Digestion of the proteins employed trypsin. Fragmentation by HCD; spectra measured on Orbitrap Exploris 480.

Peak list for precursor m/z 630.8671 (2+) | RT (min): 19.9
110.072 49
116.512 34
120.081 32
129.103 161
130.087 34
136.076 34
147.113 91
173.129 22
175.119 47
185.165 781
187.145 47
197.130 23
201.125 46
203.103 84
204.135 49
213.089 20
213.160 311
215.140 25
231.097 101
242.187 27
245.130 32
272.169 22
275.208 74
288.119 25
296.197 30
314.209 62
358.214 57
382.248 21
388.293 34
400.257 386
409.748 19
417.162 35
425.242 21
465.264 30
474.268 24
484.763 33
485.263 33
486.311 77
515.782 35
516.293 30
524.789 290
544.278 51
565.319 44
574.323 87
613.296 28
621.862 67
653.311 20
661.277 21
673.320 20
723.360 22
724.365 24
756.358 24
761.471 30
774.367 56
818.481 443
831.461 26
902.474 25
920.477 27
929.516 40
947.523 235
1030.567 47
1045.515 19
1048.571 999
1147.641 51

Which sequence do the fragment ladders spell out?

The neutral mass calculated from the precursor m/z 630.8671 and charge 2+ is 1259.720 Da.

Beginning at water plus a proton (19.018), read the y ions from the C-terminus:
y1 147.113: +128.095 = K
y2 275.208: +128.095 = K
y3 388.293: +113.085 = L/I
y? 818.481: +430.188 = an unassigned stretch
y? 947.523: +129.042 = E
y? 1048.571: +101.048 = T
y? 1147.641: +99.070 = V
Final y -> MH+: 113.09 = L/I

The b ions, taken from the N-terminus, build up from a proton (1.007):
b2 213.160: +212.153 = maybe L/I + V; order not shown
b3 314.209: +101.049 = T

Together the steps give LVTE<gap 430.188>LKK, with each open stretch written as its mass. L is written for L/I.

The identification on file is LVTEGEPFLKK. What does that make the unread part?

430.188 = GEPF (calculated 430.185)
The whole peptide comes to 1259.713 Da, against 1259.720 measured.

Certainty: 99%
Assignments:
1048.57: y9
185.17: a2
818.48: y7
213.16: b2
524.79: y9(2+)
947.52: y8
129.10: y1-H2O
231.10: internal-TE
147.11: y1
574.32: y10(2+)
203.10: internal-TE-CO
486.31: internal-PFLK
275.21: y2
621.86: p-H2O(2+)
314.21: b3
358.21: internal-PFL
1147.64: y10
1030.57: y9-H2O
201.13: internal-VT
565.32: y10-H2O(2+)
929.52: y8-H2O
417.16: internal-TEGE
515.78: y9-H2O(2+)
130.09: y1-NH3
388.29: y3
120.08: imm(F)
245.13: internal-PF
465.26: y8-H2O(2+)
296.20: b3-H2O
242.19: internal-LK
288.12: internal-TEG
474.27: y8(2+)
173.13: internal-VT-CO
425.24: b4-H2O
213.09: internal-TE-H2O
409.75: y7(2+)